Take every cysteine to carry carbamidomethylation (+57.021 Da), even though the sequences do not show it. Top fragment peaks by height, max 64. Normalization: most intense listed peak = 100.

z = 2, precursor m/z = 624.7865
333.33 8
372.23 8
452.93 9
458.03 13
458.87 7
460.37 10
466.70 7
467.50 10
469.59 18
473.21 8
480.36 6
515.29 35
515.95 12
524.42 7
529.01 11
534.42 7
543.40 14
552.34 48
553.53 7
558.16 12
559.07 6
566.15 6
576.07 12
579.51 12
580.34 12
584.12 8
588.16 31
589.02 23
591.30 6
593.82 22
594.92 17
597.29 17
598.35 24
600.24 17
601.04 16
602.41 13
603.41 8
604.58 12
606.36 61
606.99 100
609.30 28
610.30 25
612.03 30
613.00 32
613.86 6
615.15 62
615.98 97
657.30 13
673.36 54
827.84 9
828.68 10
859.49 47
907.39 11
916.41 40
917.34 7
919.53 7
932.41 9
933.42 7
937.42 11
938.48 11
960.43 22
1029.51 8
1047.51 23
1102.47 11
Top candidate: NSSTWGPDAWK (99%)
Modified residues: none; Molecular formula: C56H77N15O18; Bonds covered: 6 of 10; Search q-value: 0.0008; Organism: Saccharomyces cerevisiae; Neutral mass: 1247.558 Da; Stretches of unproven order: N1-S2, G6-A9
Peak identities: 333.33 (y2), 372.23 (b4-H2O), 524.42 (y9²⁺), 558.16 (b5-H2O), 559.07 (b5-H2O iso1), 598.35 (y5-H2O), 615.98 (parent-H2O²⁺), 673.36 (y6), 859.49 (y7), 916.41 (b9), 917.34 (b9 iso1), 960.43 (y8), 1029.51 (y9-H2O), 1047.51 (y9), 1102.47 (b10)

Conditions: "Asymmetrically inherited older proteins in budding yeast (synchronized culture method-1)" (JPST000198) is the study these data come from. The specimen is from Saccharomyces cerevisiae. Sample conditions: material: daughter cells; treatment: alpha-factor synchronization; time: one cell cycle after G1 release; fraction: fraction 8. Cleavage enzyme: trypsin. The mass spectrometer was LTQ Orbitrap. MS2 resolution: low (0.5 m/z tolerance).